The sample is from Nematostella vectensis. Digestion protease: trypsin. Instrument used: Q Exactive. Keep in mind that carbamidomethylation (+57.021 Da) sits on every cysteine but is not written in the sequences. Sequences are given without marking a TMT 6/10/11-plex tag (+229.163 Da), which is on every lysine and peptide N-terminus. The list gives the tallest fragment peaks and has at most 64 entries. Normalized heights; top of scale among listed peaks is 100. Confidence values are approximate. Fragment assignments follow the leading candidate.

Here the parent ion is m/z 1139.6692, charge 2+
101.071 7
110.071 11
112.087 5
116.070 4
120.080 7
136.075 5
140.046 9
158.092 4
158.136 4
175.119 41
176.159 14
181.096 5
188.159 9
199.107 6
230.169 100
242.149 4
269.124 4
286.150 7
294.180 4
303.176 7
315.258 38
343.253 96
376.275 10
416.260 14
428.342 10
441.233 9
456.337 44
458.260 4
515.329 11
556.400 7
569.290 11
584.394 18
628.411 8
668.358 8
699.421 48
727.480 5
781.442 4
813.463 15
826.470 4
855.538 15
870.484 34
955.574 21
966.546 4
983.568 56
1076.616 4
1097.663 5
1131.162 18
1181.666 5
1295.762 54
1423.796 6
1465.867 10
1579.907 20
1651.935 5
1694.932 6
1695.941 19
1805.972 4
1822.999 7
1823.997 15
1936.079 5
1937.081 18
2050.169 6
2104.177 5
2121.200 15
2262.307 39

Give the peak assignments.
101.071,Imm-Q
112.087,Imm-R-NH3
158.092,y1-NH3
175.119,y1
181.096,internal PT-H2O
199.107,internal PT
230.169,cleaved tag
242.149,internal IQ
286.150,y2-NH3
303.176,y2
315.258,a1
343.253,b1
416.260,y3
428.342,a2
441.233,internal PTIE
456.337,b2
515.329,y4
556.400,a3
569.290,internal PTIEQ
584.394,b3
628.411,y5
668.358,internal PTIEQV
699.421,b4
727.480,y6
813.463,b5
855.538,y7
870.484,b6
955.574,a7
966.546,b7-NH3
983.568,b7
1097.663,y9
1131.162,parent-NH3++
1181.666,b9
1295.762,y11
1423.796,b11
1465.867,y13
1579.907,y14
1694.932,y15
1805.972,y16-NH3
1822.999,y16
1936.079,y17

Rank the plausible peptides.
LIQDNGLPTIEQVIVLQR [secure]

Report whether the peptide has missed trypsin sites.
Missed sites: 0.

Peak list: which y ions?
y1, y2, y3, y4, y5, y6, y7, y9, y11, y13, y14, y15, y16 and y17.